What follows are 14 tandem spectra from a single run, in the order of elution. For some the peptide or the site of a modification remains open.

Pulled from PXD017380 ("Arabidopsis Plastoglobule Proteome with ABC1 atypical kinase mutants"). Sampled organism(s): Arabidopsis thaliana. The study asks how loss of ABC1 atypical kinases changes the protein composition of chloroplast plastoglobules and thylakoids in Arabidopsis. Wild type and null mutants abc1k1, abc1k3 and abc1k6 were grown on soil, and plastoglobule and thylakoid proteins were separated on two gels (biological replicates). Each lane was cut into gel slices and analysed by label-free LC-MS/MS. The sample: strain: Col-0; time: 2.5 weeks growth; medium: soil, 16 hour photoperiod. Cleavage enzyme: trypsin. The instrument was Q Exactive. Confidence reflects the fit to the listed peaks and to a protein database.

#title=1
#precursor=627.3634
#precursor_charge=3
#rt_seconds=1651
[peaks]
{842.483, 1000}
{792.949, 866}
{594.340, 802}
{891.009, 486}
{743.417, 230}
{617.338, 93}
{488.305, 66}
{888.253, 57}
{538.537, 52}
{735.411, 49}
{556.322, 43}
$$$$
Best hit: VPVVVRLEGTNVEQGKR
P(correct): 90%
Chemical formula: C81H142N26O25
Error: +2.4 ppm
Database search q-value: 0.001
Precursor neutral mass: 1879.068 Da
What each peak is: y16+++ = 594.340; y5 = 617.338; y13++ = 743.417; y14++ = 792.949; y15++ = 842.483; y16++ = 891.009

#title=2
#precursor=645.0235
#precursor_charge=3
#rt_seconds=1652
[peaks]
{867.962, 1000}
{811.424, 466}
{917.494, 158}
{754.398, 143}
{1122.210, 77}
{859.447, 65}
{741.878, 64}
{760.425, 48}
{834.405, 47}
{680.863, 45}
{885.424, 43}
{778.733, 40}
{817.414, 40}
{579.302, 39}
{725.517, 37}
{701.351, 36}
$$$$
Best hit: VVLNFSGRGDKDVQTVAK
P(correct): 90%
Chemical formula: C84H141N25O27
Error: +3.0 ppm
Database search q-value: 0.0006
Precursor neutral mass: 1932.049 Da
What each peak is: y13++ = 680.863; y14++ = 754.398; y7 = 760.425; y15++ = 811.424; y16-NH3++ = 859.447; y16++ = 867.962; y17++ = 917.494

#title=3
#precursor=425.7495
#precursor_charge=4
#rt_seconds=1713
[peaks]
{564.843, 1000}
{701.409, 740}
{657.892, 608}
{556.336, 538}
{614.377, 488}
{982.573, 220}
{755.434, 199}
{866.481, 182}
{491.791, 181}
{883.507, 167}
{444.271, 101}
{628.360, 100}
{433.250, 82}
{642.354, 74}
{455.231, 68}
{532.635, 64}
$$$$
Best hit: ANLSSVQIDRELKVK
P(correct): 90%
Chemical formula: C73H130N22O24
Error: +3.6 ppm
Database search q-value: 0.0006
Precursor neutral mass: 1698.969 Da
What each peak is: y7++ = 444.271; b5-H2O = 455.231; y9++ = 564.843; y10++ = 614.377; y11++ = 657.892; y12++ = 701.409

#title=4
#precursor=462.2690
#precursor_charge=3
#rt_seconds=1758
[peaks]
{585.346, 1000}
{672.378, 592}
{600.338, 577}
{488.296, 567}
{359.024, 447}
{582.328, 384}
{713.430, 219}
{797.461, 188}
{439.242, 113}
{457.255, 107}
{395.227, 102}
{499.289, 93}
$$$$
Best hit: KQLETLSPPIMK
P(correct): 90%
Chemical formula: C62H109N15O18S
Error: +4.0 ppm
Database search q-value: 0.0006
Precursor neutral mass: 1383.785 Da
What each peak is: int PPIM = 439.242; y4 = 488.296; b4 = 499.289; b5-H2O = 582.328; y5 = 585.346; b5 = 600.338; y6 = 672.378; b6 = 713.430

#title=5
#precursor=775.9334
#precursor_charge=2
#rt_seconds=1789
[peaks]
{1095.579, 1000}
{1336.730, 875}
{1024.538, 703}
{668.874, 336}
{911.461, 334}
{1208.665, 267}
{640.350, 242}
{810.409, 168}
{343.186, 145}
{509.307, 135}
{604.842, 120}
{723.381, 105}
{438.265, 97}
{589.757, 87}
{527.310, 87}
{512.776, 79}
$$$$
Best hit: TLGALALTSKEQYR
P(correct): 99%
Chemical formula: C68H115N19O22
Error: +3.8 ppm
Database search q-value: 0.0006
Precursor neutral mass: 1549.852 Da
What each peak is: b5-H2O = 438.265; b6-H2O = 509.307; y8++ = 512.776; b6 = 527.310; y10++ = 604.842; y11++ = 640.350; y12++ = 668.874; y5 = 723.381; y6 = 810.409; y7 = 911.461; y8 = 1024.538; y9 = 1095.579; y10 = 1208.665; y12 = 1336.730

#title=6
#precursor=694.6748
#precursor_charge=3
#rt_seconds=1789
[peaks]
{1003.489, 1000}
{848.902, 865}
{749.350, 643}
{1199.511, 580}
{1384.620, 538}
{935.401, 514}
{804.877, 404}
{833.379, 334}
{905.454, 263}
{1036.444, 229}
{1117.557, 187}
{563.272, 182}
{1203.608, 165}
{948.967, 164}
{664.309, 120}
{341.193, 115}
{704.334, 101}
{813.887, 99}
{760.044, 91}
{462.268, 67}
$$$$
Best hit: ANSLAQLGKYTGEGESEEAK
P(correct): 99%
Chemical formula: C87H140N24O35
Error: +5.4 ppm
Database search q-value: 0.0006
Precursor neutral mass: 2081.003 Da
What each peak is: y5 = 563.272; y12++ = 664.309; y14++ = 749.350; y15-NH3++ = 804.877; y16++ = 848.902; y17++ = 905.454; y9 = 935.401; y18++ = 948.967; y10 = 1036.444; y11 = 1199.511; y13 = 1384.620
Looks chimeric with: LASIGLENTEANR (2+, m/z 694.37): y6 = 704.334; y7 = 833.379; y9 = 1003.489; y11 = 1203.608

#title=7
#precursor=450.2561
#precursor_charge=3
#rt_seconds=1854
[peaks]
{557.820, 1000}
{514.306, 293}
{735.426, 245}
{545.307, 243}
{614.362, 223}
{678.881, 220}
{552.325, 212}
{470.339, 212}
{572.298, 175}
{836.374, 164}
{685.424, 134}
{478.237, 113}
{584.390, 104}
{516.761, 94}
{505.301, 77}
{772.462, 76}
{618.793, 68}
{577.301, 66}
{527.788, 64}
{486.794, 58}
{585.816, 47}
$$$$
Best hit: SKFDVSTNPLLK
P(correct): 90%
Chemical formula: C61H101N15O19
Error: +4.9 ppm
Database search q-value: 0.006
Precursor neutral mass: 1347.746 Da
What each peak is: y4 = 470.339; b4 = 478.237; b5 = 577.301; y5 = 584.390; y6 = 685.424; y7 = 772.462

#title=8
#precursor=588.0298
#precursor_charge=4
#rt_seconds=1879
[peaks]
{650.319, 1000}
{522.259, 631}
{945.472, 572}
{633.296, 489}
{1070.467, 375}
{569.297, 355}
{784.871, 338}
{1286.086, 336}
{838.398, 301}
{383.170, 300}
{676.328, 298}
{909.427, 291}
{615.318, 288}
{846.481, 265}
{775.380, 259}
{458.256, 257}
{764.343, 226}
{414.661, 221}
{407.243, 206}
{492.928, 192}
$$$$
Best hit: KDHGNEM[+15.9949]IEKLEAGMQDM[+15.9949]LK
P(correct): 90%
Chemical formula: C96H161N27O35S3
Error: +3.8 ppm
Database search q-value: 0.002
Precursor neutral mass: 2348.090 Da
What each peak is: b7++ = 414.661; y4 = 522.259; y5-NH3 = 633.296; y5 = 650.319; y6-NH3 = 764.343; b14++ = 784.871; y8 = 909.427; b9 = 1070.467

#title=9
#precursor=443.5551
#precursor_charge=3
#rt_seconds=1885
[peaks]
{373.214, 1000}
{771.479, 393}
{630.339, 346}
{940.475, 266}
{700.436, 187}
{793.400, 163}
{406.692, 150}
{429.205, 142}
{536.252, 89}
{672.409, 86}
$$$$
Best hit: MEKFYWAPTR
P(correct): 90%
Chemical formula: C63H89N15O15S
Error: +3.9 ppm
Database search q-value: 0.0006
Precursor neutral mass: 1327.643 Da
What each peak is: y3 = 373.214; b4 = 536.252; y5 = 630.339; y6 = 793.400; y7 = 940.475

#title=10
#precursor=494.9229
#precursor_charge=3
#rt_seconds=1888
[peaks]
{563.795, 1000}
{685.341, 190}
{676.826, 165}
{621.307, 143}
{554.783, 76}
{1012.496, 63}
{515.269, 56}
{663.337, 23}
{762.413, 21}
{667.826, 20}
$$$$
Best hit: IQDPSYVYRWR
P(correct): 90%
Chemical formula: C69H99N19O18
Error: +3.6 ppm
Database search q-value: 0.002
Precursor neutral mass: 1481.747 Da
What each peak is: y7++ = 515.269; y8-H2O++ = 554.783; y8++ = 563.795; y9++ = 621.307; y4-NH3 = 663.337; y10-NH3++ = 676.826; y10++ = 685.341; y5-NH3 = 762.413; y7-NH3 = 1012.496

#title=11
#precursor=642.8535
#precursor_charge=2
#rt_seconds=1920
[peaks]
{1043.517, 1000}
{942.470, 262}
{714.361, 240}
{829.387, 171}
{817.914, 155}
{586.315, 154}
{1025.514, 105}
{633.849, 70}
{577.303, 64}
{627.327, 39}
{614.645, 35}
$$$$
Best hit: IKTLDSGFFTR
P(correct): 99%
Chemical formula: C59H93N15O17
Error: +3.9 ppm
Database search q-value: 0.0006
Precursor neutral mass: 1283.692 Da
What each peak is: y10-H2O++ = 577.303; y10++ = 586.315; y5 = 627.327; parent-H2O++ = 633.849; y6 = 714.361; y7 = 829.387; y8 = 942.470; y9-H2O = 1025.514; y9 = 1043.517

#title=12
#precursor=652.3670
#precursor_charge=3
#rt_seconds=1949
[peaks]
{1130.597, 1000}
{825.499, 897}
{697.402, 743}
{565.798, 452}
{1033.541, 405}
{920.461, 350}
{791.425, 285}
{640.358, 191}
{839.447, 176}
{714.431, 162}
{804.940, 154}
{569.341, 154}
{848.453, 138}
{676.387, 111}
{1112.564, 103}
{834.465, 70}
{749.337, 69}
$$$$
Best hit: AIREVQKPLEDITDSLK
P(correct): 99%
Chemical formula: C85H147N23O29
Error: +2.9 ppm
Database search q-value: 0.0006
Precursor neutral mass: 1954.079 Da
What each peak is: y10++ = 565.798; b5 = 569.341; b11++ = 640.358; y6 = 676.387; b6 = 697.402; y7 = 791.425; b14++ = 804.940; b7 = 825.499; b15-H2O++ = 839.447; b15++ = 848.453; y8 = 920.461; y9 = 1033.541; y10 = 1130.597

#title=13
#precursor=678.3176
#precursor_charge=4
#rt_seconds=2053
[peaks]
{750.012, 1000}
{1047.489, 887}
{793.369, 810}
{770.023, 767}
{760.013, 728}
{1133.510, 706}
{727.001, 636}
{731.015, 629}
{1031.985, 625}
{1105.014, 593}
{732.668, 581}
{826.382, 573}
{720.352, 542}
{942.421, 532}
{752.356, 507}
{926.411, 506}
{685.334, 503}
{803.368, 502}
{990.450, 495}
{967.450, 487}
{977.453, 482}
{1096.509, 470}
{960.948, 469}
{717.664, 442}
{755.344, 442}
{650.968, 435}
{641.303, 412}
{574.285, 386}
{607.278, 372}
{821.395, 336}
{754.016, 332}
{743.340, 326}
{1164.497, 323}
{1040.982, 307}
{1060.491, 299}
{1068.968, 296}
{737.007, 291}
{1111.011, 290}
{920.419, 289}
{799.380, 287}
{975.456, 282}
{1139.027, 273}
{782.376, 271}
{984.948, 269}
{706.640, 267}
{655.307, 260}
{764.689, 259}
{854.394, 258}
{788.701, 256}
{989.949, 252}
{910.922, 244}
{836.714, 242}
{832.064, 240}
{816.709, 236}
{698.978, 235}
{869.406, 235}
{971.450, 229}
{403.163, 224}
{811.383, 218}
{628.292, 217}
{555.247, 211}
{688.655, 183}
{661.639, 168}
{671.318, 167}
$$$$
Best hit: unknown
Precursor neutral mass: 2709.241 Da

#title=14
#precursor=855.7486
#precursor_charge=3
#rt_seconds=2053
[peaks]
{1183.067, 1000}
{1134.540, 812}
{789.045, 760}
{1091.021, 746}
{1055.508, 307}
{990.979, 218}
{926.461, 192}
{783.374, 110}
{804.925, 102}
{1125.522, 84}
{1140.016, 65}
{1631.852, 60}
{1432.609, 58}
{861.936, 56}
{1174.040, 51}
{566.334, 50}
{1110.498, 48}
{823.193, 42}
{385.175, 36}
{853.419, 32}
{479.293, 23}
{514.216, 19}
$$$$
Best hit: SIPSAEEEDFNYRFNSISFKGK
P(correct): 90%
Chemical formula: C115H169N29O38
Error: +2.2 ppm
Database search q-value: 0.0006
Precursor neutral mass: 2564.224 Da
What each peak is: int PSAE = 385.175; int PSAEE = 514.216; y5 = 566.334; y20+++ = 789.045; y14-NH3++ = 853.419; y14++ = 861.936; y15++ = 926.461; y16++ = 990.979; y17++ = 1055.508; y18++ = 1091.021; y19-H2O++ = 1125.522; y19++ = 1134.540; y20++ = 1183.067